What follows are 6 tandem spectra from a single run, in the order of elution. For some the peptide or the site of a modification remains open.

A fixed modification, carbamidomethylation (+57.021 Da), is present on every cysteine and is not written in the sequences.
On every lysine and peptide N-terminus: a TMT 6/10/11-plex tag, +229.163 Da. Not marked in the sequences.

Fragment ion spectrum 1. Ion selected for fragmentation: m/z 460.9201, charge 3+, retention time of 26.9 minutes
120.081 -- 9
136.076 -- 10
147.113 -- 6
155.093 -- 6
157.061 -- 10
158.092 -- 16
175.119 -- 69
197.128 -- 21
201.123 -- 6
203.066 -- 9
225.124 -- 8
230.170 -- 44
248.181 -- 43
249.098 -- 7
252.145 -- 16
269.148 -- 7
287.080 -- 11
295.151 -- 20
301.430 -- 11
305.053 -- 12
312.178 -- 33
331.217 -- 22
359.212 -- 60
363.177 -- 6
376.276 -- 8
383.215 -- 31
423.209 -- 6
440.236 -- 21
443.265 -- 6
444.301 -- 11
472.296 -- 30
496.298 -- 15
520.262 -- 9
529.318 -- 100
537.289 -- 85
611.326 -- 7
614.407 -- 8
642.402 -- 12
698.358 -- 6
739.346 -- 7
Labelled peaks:
* 175.119 = y1 +R
* 312.178 = y2 +H
* 440.236 = y3 +Q
* 537.289 = y4 +P
* 269.148 = y4++
* 739.346 = y6 +SD
* 359.212 = b1 +E
* 472.296 = b2 +I
* 529.318 = b3 +G
* 642.402 = b4 +I
* 158.092 = y1-NH3
* 295.151 = y2-NH3
* 423.209 = y3-NH3
* 520.262 = y4-NH3
* 331.217 = a1
* 444.301 = a2
* 614.407 = a4
* 201.123 = internal IS
* 203.066 = internal SD
* 363.177 = internal PQH
* 230.170 = cleaved tag
Putative IDs: {"EIGISDPQHR": "99%"}

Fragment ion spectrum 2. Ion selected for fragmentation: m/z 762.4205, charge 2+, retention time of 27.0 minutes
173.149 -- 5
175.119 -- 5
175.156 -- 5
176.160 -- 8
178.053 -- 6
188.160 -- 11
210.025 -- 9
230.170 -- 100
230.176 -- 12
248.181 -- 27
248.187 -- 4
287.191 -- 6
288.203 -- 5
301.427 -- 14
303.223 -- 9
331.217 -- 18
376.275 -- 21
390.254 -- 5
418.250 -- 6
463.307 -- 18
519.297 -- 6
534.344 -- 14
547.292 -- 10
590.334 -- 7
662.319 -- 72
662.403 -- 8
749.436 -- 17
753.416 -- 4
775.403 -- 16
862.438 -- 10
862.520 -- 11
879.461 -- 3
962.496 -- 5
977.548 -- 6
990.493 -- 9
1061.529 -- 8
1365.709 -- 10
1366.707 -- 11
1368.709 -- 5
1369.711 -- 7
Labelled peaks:
* 376.275 = y1 +K
* 463.307 = y2 +S
* 534.344 = y3 +A
* 662.403 = y4 +Q
* 749.436 = y5 +S
* 862.520 = y6 +I
* 977.548 = y7 +D
* 331.217 = b1 +T
* 418.250 = b2 +S
* 547.292 = b3 +E
* 662.319 = b4 +D
* 775.403 = b5 +I
* 862.438 = b6 +S
* 990.493 = b7 +Q
* 1061.529 = b8 +A
* 303.223 = a1
* 390.254 = a2
* 519.297 = a3
* 962.496 = a7
* 753.416 = prec-H2O++
* 230.170 = cleaved tag
Putative IDs: {"TSEDISQASK": "99%"}

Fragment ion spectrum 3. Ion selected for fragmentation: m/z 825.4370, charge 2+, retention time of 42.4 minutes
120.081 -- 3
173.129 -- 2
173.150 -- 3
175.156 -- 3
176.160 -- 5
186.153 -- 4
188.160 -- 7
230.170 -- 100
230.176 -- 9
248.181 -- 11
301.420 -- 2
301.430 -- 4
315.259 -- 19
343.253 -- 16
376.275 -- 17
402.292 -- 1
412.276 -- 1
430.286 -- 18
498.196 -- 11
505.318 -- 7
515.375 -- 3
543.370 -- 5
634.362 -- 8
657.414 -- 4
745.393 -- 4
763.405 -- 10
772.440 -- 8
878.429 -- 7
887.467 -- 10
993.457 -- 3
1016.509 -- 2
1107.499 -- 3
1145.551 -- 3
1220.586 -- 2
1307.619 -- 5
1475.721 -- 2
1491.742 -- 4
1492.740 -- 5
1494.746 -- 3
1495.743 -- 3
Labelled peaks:
* 376.275 = y1 +K
* 505.318 = y2 +E
* 634.362 = y3 +E
* 763.405 = y4 +E
* 878.429 = y5 +D
* 993.457 = y6 +D
* 1107.499 = y7 +N
* 1220.586 = y8 +L
* 1307.619 = y9 +S
* 343.253 = b1 +I
* 430.286 = b2 +S
* 543.370 = b3 +L
* 657.414 = b4 +N
* 772.440 = b5 +D
* 887.467 = b6 +D
* 1016.509 = b7 +E
* 1145.551 = b8 +E
* 745.393 = y4-H2O
* 412.276 = b2-H2O
* 315.259 = a1
* 402.292 = a2
* 515.375 = a3
* 230.170 = cleaved tag
Putative IDs: {"ISLNDDEEEK": "99%"}

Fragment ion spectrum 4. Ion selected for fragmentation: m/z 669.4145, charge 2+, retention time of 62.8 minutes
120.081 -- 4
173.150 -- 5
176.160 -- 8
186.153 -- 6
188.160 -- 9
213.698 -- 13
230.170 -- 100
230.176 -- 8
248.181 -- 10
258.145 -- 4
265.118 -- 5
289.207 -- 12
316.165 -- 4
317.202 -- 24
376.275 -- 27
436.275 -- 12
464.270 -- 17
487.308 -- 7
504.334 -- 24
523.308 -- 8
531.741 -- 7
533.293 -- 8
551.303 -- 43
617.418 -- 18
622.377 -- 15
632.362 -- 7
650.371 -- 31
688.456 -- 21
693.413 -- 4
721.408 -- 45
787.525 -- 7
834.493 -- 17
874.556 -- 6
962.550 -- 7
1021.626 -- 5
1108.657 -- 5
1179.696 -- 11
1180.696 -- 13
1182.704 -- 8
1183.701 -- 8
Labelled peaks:
* 376.275 = y1 +K
* 504.334 = y2 +Q
* 617.418 = y3 +L
* 688.456 = y4 +A
* 787.525 = y5 +V
* 874.556 = y6 +S
* 1021.626 = y7 +F
* 317.202 = b1 +S
* 464.270 = b2 +F
* 551.303 = b3 +S
* 650.371 = b4 +V
* 721.408 = b5 +A
* 834.493 = b6 +L
* 962.550 = b7 +Q
* 487.308 = y2-NH3
* 533.293 = b3-H2O
* 632.362 = b4-H2O
* 289.207 = a1
* 436.275 = a2
* 523.308 = a3
* 622.377 = a4
* 693.413 = a5
* 258.145 = internal SVA
* 120.081 = immonium F
* 230.170 = cleaved tag
Putative IDs: {"SFSVALQK": "99%"}

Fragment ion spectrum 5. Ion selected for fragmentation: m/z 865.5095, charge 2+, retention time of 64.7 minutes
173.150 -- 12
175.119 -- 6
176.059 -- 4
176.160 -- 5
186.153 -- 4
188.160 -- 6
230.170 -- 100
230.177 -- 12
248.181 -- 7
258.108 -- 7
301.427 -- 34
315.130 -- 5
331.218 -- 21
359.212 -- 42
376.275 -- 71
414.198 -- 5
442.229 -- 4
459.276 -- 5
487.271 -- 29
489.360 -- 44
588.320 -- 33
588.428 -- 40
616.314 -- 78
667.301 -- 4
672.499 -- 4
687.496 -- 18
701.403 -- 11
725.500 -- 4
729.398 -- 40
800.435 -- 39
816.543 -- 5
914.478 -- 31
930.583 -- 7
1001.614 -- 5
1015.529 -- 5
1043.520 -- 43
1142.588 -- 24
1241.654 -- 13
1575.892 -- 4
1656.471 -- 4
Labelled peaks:
* 376.275 = y1 +K
* 489.360 = y2 +I
* 588.428 = y3 +V
* 687.496 = y4 +V
* 816.543 = y5 +E
* 930.583 = y6 +N
* 1001.614 = y7 +A
* 359.212 = b1 +E
* 487.271 = b2 +Q
* 616.314 = b3 +E
* 729.398 = b4 +L
* 800.435 = b5 +A
* 914.478 = b6 +N
* 1043.520 = b7 +E
* 1142.588 = b8 +V
* 1241.654 = b9 +V
* 331.218 = a1
* 459.276 = a2
* 588.320 = a3
* 701.403 = a4
* 1015.529 = a7
* 258.108 = internal QE
* 315.130 = internal ANE
* 414.198 = internal ANEV
* 442.229 = internal QELA
* 230.170 = cleaved tag
Putative IDs: {"EQELANEVVIK": "99%"}

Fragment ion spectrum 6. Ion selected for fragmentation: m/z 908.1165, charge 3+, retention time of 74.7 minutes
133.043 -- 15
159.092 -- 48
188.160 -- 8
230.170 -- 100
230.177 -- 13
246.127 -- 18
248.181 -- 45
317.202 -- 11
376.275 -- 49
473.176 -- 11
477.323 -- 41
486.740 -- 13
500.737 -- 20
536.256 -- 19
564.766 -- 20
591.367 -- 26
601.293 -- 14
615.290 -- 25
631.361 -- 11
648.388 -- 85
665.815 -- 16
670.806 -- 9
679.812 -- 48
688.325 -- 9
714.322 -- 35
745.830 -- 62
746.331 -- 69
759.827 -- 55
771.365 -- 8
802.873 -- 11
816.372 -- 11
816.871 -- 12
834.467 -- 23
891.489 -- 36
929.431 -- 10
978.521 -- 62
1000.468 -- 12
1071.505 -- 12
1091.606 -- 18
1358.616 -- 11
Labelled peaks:
* 376.275 = y1 +K
* 1000.468 = b6
* 1358.616 = b10
* 230.170 = cleaved tag
Putative IDs: {"MIM[Oxidation]MFTDGGEDRVQDVFEK": "25%", "MIMM[Oxidation]FTDGGEDRVQDVFEK": "20%", "M[Oxidation]IMMFTDGGEDRVQDVFEK": "15%", "WSSHGESM[Oxidation]GSVTFSAEYRTK as its M+1 isotope": "15%", "another sequence or form": "25%"}

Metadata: Species of origin: Mus musculus. Insoluble proteome of hippocampus from 12-month-old wild-type and N40K transgenic mice (splicing-related Alzheimer's disease model) was profiled to find protein changes in insoluble fractions. Samples were TMT-multiplexed and fractionated by basic pH reverse-phase chromatography before LC-MS/MS. Sample conditions: run type: fraction series; material: hippocampus; time: 12 months of age; extract: RIPA-insoluble fraction (8 M urea, 2% SDS); tmt mix: wild type and N40K transgenic; fraction: 29. Digested with trypsin. MS instrument: Q Exactive HF | fragmentation: HCD.